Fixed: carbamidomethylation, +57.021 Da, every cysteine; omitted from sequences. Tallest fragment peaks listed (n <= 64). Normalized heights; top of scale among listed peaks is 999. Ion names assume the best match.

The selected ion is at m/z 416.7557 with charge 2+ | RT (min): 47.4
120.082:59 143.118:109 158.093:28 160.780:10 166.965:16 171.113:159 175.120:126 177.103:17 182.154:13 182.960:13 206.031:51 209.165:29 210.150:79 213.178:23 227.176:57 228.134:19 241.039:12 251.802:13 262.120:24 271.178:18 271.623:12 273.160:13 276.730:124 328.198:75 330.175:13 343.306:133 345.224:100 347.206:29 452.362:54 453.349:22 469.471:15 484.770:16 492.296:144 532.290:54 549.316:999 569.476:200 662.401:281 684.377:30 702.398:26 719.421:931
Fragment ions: y1 (175.12), y3 (345.22), y4 (492.30), y5 (549.32), y6 (662.40), y7 (719.42), b2 (171.11), y1-NH3 (158.09), y2-NH3 (271.18), y3-NH3 (328.20), y5-NH3 (532.29), y7-NH3 (702.40), a2 (143.12), internal-GIG (228.13), internal-GFG (262.12), F immonium (120.08)
Match: IGIGFGLR, 99%
Modified residues: none; Bond coverage: 6 of 7; Source protein: Proline-rich protein 30 (PRR30, Q53SZ7); Location: 294-301; Species: Homo sapiens; Neutral mass: 831.497 Da

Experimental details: Taxonomy: Homo sapiens. The peptides result from digestion with trypsin. The spectra were recorded with HCD fragmentation.